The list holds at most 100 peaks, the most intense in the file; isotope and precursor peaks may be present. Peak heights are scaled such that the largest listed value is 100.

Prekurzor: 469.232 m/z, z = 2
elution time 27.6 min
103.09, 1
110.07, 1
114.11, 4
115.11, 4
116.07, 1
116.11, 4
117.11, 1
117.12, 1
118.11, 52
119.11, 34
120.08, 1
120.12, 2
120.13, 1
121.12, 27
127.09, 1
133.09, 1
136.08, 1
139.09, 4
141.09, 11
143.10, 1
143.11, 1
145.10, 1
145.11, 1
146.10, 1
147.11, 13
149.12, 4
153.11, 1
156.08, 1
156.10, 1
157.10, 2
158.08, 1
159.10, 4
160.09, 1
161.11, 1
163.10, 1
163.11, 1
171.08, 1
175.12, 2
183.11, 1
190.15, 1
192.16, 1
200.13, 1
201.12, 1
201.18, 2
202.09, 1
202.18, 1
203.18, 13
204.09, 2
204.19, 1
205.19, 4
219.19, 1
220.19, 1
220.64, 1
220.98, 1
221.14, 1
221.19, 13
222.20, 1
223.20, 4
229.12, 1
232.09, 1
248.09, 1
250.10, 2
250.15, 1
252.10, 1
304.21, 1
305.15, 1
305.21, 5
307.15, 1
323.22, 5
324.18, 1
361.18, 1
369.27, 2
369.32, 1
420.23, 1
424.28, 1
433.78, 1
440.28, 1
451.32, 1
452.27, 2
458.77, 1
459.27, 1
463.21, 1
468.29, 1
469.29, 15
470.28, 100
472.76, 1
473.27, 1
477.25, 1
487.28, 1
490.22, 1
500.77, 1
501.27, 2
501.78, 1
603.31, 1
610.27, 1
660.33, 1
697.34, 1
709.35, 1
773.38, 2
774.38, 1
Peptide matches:
  EVVFQC(+57.02)R 0.50
  something else 0.50
Neutral mass: 936.449 Da
Marked peaks: 175.12 -> y1 | 463.21 -> y3 | 610.27 -> y4 | 709.35 -> y5 | 229.12 -> b2 | 603.31 -> b5 | 201.12 -> a2 | 114.11 -> reporter | 115.11 -> reporter | 116.11 -> reporter | 117.11 -> reporter | 117.12 -> reporter | 118.11 -> reporter | 119.11 -> reporter | 120.12 -> reporter | 121.12 -> reporter

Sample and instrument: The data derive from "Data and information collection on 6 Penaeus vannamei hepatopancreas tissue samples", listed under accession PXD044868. Species: Penaeus vannamei. Enzyme used for proteolysis: trypsin. Data were collected on Q Exactive HF.